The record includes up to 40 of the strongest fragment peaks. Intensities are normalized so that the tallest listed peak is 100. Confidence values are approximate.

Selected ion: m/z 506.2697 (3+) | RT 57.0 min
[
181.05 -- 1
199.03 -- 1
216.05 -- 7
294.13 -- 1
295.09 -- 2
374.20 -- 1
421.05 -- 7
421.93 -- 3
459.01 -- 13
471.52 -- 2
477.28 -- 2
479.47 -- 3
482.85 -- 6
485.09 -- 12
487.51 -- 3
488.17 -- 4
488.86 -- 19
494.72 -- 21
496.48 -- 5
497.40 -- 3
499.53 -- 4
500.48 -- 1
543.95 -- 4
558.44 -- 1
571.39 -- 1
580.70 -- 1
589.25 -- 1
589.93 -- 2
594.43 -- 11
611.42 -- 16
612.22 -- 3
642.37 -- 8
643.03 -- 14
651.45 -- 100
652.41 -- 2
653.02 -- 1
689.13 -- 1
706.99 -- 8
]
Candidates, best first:
- SQNTEDLAELIRK [probable, 90%]
Modified residues: none
Elemental formula: C63H109N19O24
Monoisotopic mass: 1515.7893 Da
Error: -1.3 ppm
Matched intensity: 52%
Cleavages seen: 5 of 12
Neutral mass: 1515.787 Da
Explained peaks:
216.05 → b2
479.47 → y8++
494.72 → b9++
543.95 → y9++
594.43 → y10++
642.37 → y11-H2O++
651.45 → y11++

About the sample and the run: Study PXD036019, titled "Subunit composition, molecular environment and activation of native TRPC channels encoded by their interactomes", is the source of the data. The study's record names Mus musculus and Rattus norvegicus. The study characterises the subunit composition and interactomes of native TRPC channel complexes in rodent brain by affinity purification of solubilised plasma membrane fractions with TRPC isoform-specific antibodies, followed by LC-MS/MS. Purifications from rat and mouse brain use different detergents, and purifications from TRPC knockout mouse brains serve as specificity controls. Conditions of this sample: material: brain plasma membrane-enriched fraction; extract: solubilised in ComplexioLyte CL-91. The protein sample was treated with trypsin for digestion. Fragment tolerance: 0.5 m/z.